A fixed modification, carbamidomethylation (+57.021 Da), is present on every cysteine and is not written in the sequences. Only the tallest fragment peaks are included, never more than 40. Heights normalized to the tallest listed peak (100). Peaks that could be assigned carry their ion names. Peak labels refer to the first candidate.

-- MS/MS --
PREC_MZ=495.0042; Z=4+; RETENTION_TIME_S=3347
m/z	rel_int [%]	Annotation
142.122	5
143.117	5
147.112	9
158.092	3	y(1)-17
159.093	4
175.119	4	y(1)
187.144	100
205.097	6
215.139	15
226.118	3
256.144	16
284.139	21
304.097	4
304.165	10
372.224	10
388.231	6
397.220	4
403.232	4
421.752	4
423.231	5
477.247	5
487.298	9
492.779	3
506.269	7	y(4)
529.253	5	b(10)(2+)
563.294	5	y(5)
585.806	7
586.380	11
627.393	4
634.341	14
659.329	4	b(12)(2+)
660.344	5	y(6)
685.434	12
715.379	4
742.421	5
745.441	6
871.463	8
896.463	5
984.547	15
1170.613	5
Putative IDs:
- DTGREGLRGDIFPGPSFR (probable, 90%)
Molecular formula: C86H133N27O27
Bonds covered: 5 of 17
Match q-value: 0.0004
Measured neutral mass: 1975.988 Da
Likely interfering peptide: TIPWLEDRVPQK (3+, m/z 494.61): 147.112: y(1), 215.139: b(2), 372.224: y(3), 627.393: y(5), 742.421: y(6), 871.463: y(7), 984.547: y(8)

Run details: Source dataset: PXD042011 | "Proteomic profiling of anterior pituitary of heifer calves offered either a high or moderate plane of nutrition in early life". Taxonomy: Bos taurus. Sample conditions: material: anterior pituitary; time: 21 weeks of age. The enzyme used for digestion was trypsin. Fragmentation: HCD; instrument: Q Exactive HF.